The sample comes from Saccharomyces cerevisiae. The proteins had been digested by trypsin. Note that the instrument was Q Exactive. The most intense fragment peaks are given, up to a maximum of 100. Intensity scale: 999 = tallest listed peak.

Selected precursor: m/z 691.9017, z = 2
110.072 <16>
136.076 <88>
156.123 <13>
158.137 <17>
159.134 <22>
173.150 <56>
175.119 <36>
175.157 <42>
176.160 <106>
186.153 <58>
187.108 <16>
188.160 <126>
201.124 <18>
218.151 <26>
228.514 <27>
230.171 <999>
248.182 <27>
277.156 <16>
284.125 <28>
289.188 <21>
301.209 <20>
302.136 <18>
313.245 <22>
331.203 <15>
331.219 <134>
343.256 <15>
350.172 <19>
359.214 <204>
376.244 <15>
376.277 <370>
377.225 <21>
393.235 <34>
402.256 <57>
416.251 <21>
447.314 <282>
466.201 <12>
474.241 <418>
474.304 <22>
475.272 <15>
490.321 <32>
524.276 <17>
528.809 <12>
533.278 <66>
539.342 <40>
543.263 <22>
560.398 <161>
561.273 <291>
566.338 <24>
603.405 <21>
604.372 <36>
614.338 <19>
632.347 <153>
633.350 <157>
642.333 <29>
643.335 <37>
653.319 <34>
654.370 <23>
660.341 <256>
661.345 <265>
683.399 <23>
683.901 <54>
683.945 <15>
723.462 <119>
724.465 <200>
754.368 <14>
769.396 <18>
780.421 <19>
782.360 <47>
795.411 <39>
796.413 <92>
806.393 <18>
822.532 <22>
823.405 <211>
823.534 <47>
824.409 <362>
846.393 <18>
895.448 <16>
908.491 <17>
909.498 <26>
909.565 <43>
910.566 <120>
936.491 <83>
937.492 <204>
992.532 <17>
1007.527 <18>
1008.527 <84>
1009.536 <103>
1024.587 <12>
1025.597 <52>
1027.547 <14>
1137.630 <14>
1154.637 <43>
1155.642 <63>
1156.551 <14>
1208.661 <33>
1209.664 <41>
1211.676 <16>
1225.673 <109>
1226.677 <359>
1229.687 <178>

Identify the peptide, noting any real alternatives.
1. (tmt)-EDSVYLAK(tmt) (prob. 0.99)

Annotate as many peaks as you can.
136.076 → imm Y
230.171 → intact tag
284.125 → int(DSV-H2O)
302.136 → int(DSV)
331.219 → a1
350.172 → int(SVY)
359.214 → b1
376.277 → y1
447.314 → y2
474.241 → b2
533.278 → a3
543.263 → b3-H2O
560.398 → y3
561.273 → b3
632.347 → a4
642.333 → b4-H2O
660.341 → b4
723.462 → y4
795.411 → a5
822.532 → y5
823.405 → b5
908.491 → a6
909.565 → y6
936.491 → b6
1007.527 → b7
1024.587 → y7

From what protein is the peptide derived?
Protein BMH1 (BMH1, P29311), residues 6 to 13; number of other genes with the same peptide: 1.